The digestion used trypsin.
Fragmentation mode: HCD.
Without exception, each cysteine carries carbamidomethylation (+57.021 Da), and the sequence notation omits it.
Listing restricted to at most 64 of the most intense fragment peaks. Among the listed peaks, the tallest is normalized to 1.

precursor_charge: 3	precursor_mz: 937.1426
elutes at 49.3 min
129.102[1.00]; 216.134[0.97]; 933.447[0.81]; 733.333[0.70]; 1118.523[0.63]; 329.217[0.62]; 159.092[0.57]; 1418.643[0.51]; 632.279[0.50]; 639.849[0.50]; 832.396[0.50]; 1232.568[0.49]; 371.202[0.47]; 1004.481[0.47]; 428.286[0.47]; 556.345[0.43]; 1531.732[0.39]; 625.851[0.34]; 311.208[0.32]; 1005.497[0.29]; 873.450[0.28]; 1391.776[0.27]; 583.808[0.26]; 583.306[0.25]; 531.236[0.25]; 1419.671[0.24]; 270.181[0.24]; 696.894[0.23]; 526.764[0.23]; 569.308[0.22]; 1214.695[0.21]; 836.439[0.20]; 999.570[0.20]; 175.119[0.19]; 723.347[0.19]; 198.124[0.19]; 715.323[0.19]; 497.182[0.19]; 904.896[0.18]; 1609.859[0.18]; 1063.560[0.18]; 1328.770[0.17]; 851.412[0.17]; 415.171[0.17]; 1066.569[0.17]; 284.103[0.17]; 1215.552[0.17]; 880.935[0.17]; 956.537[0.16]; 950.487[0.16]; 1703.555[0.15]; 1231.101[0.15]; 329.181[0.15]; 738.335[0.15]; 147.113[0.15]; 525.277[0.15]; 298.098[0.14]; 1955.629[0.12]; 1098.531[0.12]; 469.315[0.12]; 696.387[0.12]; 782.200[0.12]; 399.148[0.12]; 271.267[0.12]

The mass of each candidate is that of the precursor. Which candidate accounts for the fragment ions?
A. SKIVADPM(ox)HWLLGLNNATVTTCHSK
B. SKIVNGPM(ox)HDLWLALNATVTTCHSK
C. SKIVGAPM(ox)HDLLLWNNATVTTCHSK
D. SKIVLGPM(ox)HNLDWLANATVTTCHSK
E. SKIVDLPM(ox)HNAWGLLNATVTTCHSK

Select C (SKIVGAPM(ox)HDLLLWNNATVTTCHSK). b and y ion matches: 14 for A, 12 for B, 22 for C, 12 for D and 12 for E.

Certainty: confident, 99%
Ion assignments:
129.102,y1-H2O
216.134,b2
933.447,y8
733.333,y6
1118.523,y10
329.217,b3
159.092,imm(W)
1418.643,y12
632.279,y5
639.849,b12²⁺
832.396,y7
1232.568,y11
371.202,y3
1004.481,y9
428.286,b4
556.345,b6
1531.732,y13
311.208,b3-H2O
1005.497,y17²⁺
1391.776,b13
583.808,b11²⁺ isotope
583.306,b11²⁺
531.236,y4
270.181,int IVG
526.764,b10²⁺
1214.695,b12-CH4SO
723.347,int PM(ox)HDLL
198.124,b2-H2O
715.323,y6-H2O
497.182,int PM(ox)HD
415.171,int WNN
1215.552,y11-NH3
147.113,y1
298.098,int CH
696.387,b13²⁺
399.148,int TCH